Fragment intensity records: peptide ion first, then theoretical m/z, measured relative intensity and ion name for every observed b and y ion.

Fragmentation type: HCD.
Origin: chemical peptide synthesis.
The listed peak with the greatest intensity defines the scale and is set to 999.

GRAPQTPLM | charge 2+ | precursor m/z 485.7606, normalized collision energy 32
150.0583; 524 [y1]
214.1299; 82 [b2]
255.6428; 45 [b5²⁺]
263.1424; 116 [y2]
285.1670; 90 [b3]
306.1666; 124 [b6²⁺]
354.6930; 174 [b7²⁺]
360.1952; 379 [y3]
411.2350; 52 [b8²⁺]
510.2783; 340 [b5]
611.3260; 999 [b6]
821.4628; 415 [b8]

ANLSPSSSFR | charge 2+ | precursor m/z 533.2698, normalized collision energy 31
175.1190; 21 [y1]
186.0873; 439 [b2]
299.1714; 143 [b3]
322.1874; 8 [y2]
340.6718; 153 [y6²⁺]
384.1878; 21 [y7²⁺]
386.2034; 76 [b4]
409.2194; 9 [y3]
496.2514; 25 [y4]
583.2834; 49 [y5]
680.3362; 999 [y6]
767.3682; 511 [y7]
880.4523; 200 [y8]
994.4952; 2 [y9]

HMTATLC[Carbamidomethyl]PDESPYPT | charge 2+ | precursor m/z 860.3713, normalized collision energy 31
120.0655; 1 [y1]
217.1183; 999 [y2]
269.1067; 63 [b2]
370.1544; 21 [b3]
380.1816; 33 [y3]
408.1806; 6 [b7²⁺]
441.1915; 30 [b4]
477.2344; 57 [y4]
514.2204; 9 [b9²⁺]
542.2391; 40 [b5]
564.2664; 21 [y5]
578.7417; 4 [b10²⁺]
622.2578; 8 [b11²⁺]
655.3232; 109 [b6]
670.7841; 11 [b12²⁺]
752.3158; 3 [b13²⁺]
815.3539; 266 [b7]
905.3887; 41 [y8]
912.4066; 5 [b8]
1027.4336; 44 [b9]
1065.4193; 13 [y9]
1156.4762; 67 [b10]
1243.5082; 143 [b11]
1340.5609; 18 [b12]
1503.6243; 169 [b13]

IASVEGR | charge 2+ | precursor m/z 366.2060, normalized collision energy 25
175.1190; 26 [y1]
185.1284; 297 [b2]
232.1404; 77 [y2]
272.1605; 32 [b3]
274.1454; 22 [y5²⁺]
361.1830; 139 [y3]
460.2514; 87 [y4]
547.2834; 999 [y5]
618.3206; 598 [y6]

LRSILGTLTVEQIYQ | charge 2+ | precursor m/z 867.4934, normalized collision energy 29
147.0764; 464 [y1]
270.1924; 21 [b2]
310.1397; 999 [y2]
357.2245; 15 [b3]
371.2345; 4 [b7²⁺]
423.2238; 65 [y3]
427.7766; 11 [b8²⁺]
470.3085; 49 [b4]
478.3004; 50 [b9²⁺]
527.8346; 41 [b10²⁺]
551.2824; 46 [y4]
583.3926; 117 [b5]
592.3559; 125 [b11²⁺]
640.4141; 28 [b6]
656.3852; 224 [b12²⁺]
680.3250; 26 [y5]
712.9272; 101 [b13²⁺]
741.4617; 71 [b7]
779.3934; 8 [y6]
794.4589; 7 [b14²⁺]
854.5458; 136 [b8]
880.4411; 7 [y7]
955.5935; 119 [b9]
1054.6619; 223 [b10]
1183.7045; 185 [b11]
1264.6783; 3 [y11]
1311.7631; 288 [b12]
1424.8472; 403 [b13]
1587.9105; 100 [b14]

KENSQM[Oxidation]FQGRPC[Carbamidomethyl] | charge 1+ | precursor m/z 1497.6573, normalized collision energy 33
179.0485; 212 [y1]
276.1013; 999 [y2]
734.3138; 444 [b6]
881.3822; 339 [b7]
1222.5634; 308 [b10]

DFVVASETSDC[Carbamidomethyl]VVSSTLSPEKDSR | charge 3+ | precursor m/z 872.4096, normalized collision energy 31
175.1190; 56 [y1]
262.1510; 313 [y2]
263.1026; 999 [b2]
362.1711; 784 [b3]
377.1779; 66 [y3]
461.2395; 152 [b4]
505.2729; 72 [y4]
532.2766; 66 [b5]
653.3359; 38 [y12²⁺]
731.3682; 268 [y6]
782.8854; 107 [y14²⁺]
818.4003; 204 [y7]
840.3989; 123 [y15²⁺]
883.9149; 153 [y16²⁺]
931.4843; 81 [y8]
934.4387; 288 [y17²⁺]
998.9600; 158 [y18²⁺]
1032.5320; 97 [y9]
1042.4761; 522 [y19²⁺]
1077.9946; 639 [y20²⁺]
1119.5641; 124 [y10]
1127.5288; 400 [y21²⁺]
1206.5961; 317 [y11]
1305.6644; 198 [y12]

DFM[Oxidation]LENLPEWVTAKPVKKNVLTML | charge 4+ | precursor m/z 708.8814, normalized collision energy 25
132.1019; 783 [y1]
263.1026; 230 [b2]
263.1424; 159 [y2]
410.1380; 678 [b3]
523.2221; 189 [b4]
652.0447; 999 [y17³⁺]
672.3484; 149 [b17³⁺]
689.7393; 429 [y18³⁺]
721.9418; 500 [y13²⁺]
727.7537; 180 [y19³⁺]
766.3076; 289 [b6]
770.7678; 515 [y20³⁺]
771.4760; 430 [y14²⁺]
808.4625; 688 [y21³⁺]
857.4744; 677 [y22³⁺]
864.5157; 265 [y15²⁺]
879.3917; 324 [b7]
977.5634; 800 [y17²⁺]
1091.1268; 137 [y19²⁺]
1155.6482; 153 [y20²⁺]

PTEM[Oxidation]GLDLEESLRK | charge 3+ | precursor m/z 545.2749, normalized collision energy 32
147.1128; 78 [y1]
199.1077; 159 [b2]
252.1686; 110 [y4²⁺]
303.2139; 72 [y2]
316.6899; 82 [y5²⁺]
328.1503; 84 [b3]
381.2112; 110 [y6²⁺]
416.2980; 115 [y3]
437.7533; 248 [y7²⁺]
475.1857; 127 [b4]
495.2667; 86 [y8²⁺]
503.3300; 562 [y4]
532.2072; 221 [b5]
551.8088; 20 [y9²⁺]
580.3195; 150 [y10²⁺]
632.3726; 999 [y5]
645.2913; 159 [b6]
653.8372; 215 [y11²⁺]
718.3585; 287 [y12²⁺]
760.3182; 926 [b7]
768.8823; 298 [y13²⁺]
873.4022; 157 [b8]
874.4993; 246 [y7]
989.5262; 294 [y8]
1002.4448; 25 [b9]
1159.6317; 113 [y10]

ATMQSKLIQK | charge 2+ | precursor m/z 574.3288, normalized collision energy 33
147.1128; 563 [y1]
173.0921; 492 [b2]
275.1714; 348 [y2]
304.1326; 35 [b3]
388.2554; 289 [y3]
422.7662; 149 [y7²⁺]
432.1911; 93 [b4]
488.2864; 681 [y8²⁺]
501.3395; 277 [y4]
519.2231; 89 [b5]
538.8102; 419 [y9²⁺]
629.4344; 266 [y5]
647.3181; 99 [b6]
716.4665; 999 [y6]
760.4022; 400 [b7]
844.5251; 681 [y7]
873.4863; 248 [b8]
975.5656; 563 [y8]
1001.5448; 83 [b9]
1076.6133; 30 [y9]

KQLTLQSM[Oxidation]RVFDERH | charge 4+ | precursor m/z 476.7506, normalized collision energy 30
156.0768; 457 [y1]
156.5926; 24 [y2²⁺]
221.1139; 347 [y3²⁺]
236.1499; 22 [b4²⁺]
257.1608; 34 [b2]
312.1779; 41 [y2]
369.1784; 23 [y8³⁺]
370.2449; 121 [b3]
398.1891; 27 [y9³⁺]
441.2205; 394 [y3]
471.2926; 537 [b4]
478.5700; 42 [y11³⁺]
553.2640; 109 [y8²⁺]
556.2474; 125 [y4]
596.7800; 999 [y9²⁺]
660.8093; 684 [y10²⁺]
703.3158; 83 [y5]
717.3513; 101 [y11²⁺]
732.3874; 85 [b12²⁺]
767.8752; 47 [y12²⁺]

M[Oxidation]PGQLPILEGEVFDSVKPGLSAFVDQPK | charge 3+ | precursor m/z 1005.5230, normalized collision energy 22
147.1128; 12 [y1]
244.1656; 74 [y2]
245.0954; 146 [b2]
302.1169; 50 [b3]
372.2242; 139 [y3]
430.1755; 229 [b4]
487.2511; 20 [y4]
543.2595; 652 [b5]
579.8113; 40 [y11²⁺]
586.3195; 24 [y5]
643.8588; 76 [y12²⁺]
733.3879; 18 [y6]
736.9090; 88 [y14²⁺]
753.3964; 42 [b7]
794.4225; 22 [y15²⁺]
804.4250; 16 [y7]
866.4804; 40 [b8]
867.9567; 29 [y16²⁺]
891.4570; 44 [y8]
917.4909; 20 [y17²⁺]
977.5032; 60 [b18²⁺]
995.5230; 49 [b9]
1010.5229; 122 [y19²⁺]
1075.0442; 61 [y20²⁺]
1131.5863; 64 [y21²⁺]
1158.6154; 228 [y11]
1181.5870; 48 [b11]
1215.1246; 24 [b23²⁺]
1236.6547; 999 [y23²⁺]
1286.7103; 34 [y12]
1293.1967; 199 [y24²⁺]
1322.1724; 47 [b25²⁺]
1357.2260; 50 [y25²⁺]
1385.7787; 83 [y13]
1434.2631; 25 [y27²⁺]
1434.7280; 20 [b27²⁺]

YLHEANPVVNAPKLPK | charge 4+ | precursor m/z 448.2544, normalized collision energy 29
147.1128; 140 [y1]
244.1656; 279 [y2]
272.1317; 17 [b4²⁺]
277.1547; 28 [b2]
291.7023; 45 [y5²⁺]
327.2209; 39 [y6²⁺]
354.8939; 999 [y10³⁺]
357.2496; 61 [y3]
364.6718; 117 [b6²⁺]
384.2423; 127 [y7²⁺]
413.1981; 152 [b7²⁺]
414.2136; 180 [b3]
433.7766; 689 [y8²⁺]
462.7323; 12 [b8²⁺]
483.3108; 315 [y9²⁺]
485.3446; 17 [y4]
505.2877; 31 [y14³⁺]
516.2841; 22 [b14³⁺]
531.8372; 828 [y10²⁺]
542.9824; 27 [y15³⁺]
543.2562; 125 [b4]
569.2880; 23 [b10²⁺]
582.3973; 310 [y5]
588.8586; 13 [y11²⁺]
614.2933; 376 [b5]
624.3771; 31 [y12²⁺]
653.4344; 194 [y6]
728.3362; 491 [b6]
767.4774; 307 [y7]
825.3890; 10 [b7]
866.5458; 229 [y8]
965.6143; 30 [y9]